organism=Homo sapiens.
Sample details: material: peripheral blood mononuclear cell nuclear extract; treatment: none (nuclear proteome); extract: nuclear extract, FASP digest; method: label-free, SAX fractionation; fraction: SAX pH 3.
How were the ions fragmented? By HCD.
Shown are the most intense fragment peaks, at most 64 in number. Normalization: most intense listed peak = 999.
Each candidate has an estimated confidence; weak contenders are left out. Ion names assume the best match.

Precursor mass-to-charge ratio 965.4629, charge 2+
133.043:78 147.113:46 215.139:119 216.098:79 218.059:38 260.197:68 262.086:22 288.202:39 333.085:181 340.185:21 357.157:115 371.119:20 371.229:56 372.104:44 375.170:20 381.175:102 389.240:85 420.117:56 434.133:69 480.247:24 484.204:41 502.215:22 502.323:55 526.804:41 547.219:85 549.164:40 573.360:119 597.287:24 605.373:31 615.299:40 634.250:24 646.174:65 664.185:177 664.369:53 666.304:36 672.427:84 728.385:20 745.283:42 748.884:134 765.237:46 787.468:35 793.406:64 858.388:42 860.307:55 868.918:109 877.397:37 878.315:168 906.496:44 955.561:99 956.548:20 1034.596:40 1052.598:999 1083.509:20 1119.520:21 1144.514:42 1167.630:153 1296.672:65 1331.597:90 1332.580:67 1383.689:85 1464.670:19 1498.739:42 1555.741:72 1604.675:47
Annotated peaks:
133.043 Imm-C(cam)
147.113 y1
215.139 b2
218.059 internal-C[Carbamidomethyl]G
260.197 y2
262.086 internal-TC[Carbamidomethyl]
333.085 internal-C[Carbamidomethyl]GD
357.157 b3-H2O
371.229 y3-H2O
375.170 b3
381.175 internal-DPPA
389.240 y3
420.117 internal-C[Carbamidomethyl]GDS
434.133 internal-TC[Carbamidomethyl]GD
480.247 internal-PPADV
502.323 y4
526.804 y10(2+)
547.219 b5
573.360 y5
634.250 b6
672.427 y6
745.283 b7-H2O
858.388 y16(2+)
860.307 b8-H2O
878.315 b8
1034.596 y10-H2O
1052.598 y10
1167.630 y11
1296.672 y12
1383.689 y13
1498.739 y14
1555.741 y15
Putative IDs:
1) LTC[Carbamidomethyl]GDSEDPPADVAIELK, probability 99%
PTMs: carbamidomethylation on C3 | Elemental formula: C81H132N20O32S | Monoisotopic mass: 1928.9037 Da | From protein: Galectin-related protein (LGALSL, Q3ZCW2) | Protein's organism: Homo sapiens | Order taken from the database: L1-T2, P9-D12